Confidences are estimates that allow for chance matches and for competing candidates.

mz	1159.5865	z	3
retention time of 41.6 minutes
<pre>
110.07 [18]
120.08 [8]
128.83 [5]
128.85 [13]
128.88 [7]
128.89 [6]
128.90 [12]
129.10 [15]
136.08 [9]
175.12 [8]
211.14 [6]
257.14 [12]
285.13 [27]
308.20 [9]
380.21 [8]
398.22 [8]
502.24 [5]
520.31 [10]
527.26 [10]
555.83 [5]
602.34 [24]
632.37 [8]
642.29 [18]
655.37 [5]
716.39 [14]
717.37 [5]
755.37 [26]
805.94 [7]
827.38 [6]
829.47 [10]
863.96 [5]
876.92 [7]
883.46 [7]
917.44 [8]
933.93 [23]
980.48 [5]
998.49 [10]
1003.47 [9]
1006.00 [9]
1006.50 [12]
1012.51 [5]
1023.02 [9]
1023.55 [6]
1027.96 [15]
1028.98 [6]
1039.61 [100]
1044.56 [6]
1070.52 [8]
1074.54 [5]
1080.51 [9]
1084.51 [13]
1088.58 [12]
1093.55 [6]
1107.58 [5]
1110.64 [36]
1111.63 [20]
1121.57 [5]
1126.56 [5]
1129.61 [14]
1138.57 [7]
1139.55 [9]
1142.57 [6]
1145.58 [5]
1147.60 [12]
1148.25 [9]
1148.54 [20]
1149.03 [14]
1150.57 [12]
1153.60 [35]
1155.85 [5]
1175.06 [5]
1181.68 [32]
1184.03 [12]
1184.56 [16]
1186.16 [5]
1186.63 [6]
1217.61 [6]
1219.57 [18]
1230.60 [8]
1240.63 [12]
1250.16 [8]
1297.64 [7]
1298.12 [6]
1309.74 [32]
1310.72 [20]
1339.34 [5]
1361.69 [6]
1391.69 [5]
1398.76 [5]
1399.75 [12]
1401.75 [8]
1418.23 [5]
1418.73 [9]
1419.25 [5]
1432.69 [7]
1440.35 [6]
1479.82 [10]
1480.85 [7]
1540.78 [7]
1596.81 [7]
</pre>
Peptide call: HFLEDIKDGVYDGYVDMGIQAAPILNPAMRK
Reliability: 99%
Precursor error: +3.1 ppm; Matched intensity: 58%; Cleavages seen: 18 of 30; Organism: Akkermansia muciniphila; Measured neutral mass: 3475.738 Da
Peak labels: imm(H) at 110.07, imm(F) at 120.08, y1-18 at 129.10, imm(Y) at 136.08, int. PI at 211.14, a2 at 257.14, b2 at 285.13, b3-18 at 380.21, b3 at 398.22, y9^2 at 520.31, b4 at 527.26, y10^2 at 555.83, y5 at 602.34, b5 at 642.29, y12^2 at 655.37, y6 at 716.39, b6 at 755.37, y15^2 at 805.94, y7 at 829.47, b7 at 883.46, b16^2 at 933.93, b8-18 at 980.48, b8 at 998.49, y19^2 at 1023.02, b18^2 at 1027.96, y9 at 1039.61, b19^2 at 1084.51, y10 at 1110.64, b20^2 at 1148.54, p-18^3 at 1153.60, b21-18^2 at 1175.06, y11 at 1181.68, b21^2 at 1184.03, b22^2 at 1219.57, y24^2 at 1297.64, y12 at 1309.74, y25^2 at 1361.69, y26^2 at 1418.23, y26^2 M+1 at 1418.73, b12 at 1432.69, y14 at 1479.82, y29^2 at 1596.81

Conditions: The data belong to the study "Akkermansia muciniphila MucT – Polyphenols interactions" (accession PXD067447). Sampled organism(s): Akkermansia muciniphila ATCC BAA-835. Experimental condition: strain: MucT (ATCC BAA-835); material: cells; medium: basal medium; treatment: vehicle control; time: 21 h. The proteins underwent trypsin digestion. Fragment spectra were generated by HCD and measured on Orbitrap Exploris 480.